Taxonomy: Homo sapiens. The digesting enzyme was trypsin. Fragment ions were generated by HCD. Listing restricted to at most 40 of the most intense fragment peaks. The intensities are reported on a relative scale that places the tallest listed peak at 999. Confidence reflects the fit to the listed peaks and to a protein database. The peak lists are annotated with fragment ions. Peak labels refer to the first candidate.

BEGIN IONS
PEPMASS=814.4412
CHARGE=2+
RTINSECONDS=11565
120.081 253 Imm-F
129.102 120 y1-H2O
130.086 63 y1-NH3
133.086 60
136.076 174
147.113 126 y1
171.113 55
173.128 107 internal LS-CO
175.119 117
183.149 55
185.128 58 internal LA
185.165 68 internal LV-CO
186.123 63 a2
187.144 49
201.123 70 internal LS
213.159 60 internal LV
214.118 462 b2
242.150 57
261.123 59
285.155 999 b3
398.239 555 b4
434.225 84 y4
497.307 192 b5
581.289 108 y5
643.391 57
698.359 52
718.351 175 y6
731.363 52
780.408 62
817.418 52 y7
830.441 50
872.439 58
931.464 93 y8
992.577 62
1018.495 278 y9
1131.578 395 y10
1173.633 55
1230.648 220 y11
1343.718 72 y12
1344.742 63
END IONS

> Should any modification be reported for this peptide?
Yes, list carbamylation on the N-terminus.

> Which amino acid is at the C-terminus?
That is lysine (K).

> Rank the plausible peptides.
(+43.01)-GLALVLSNVHFTGEK (0.99)

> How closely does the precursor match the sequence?
Using the theoretical m/z of 814.4438, one obtains an error of -3.1 ppm.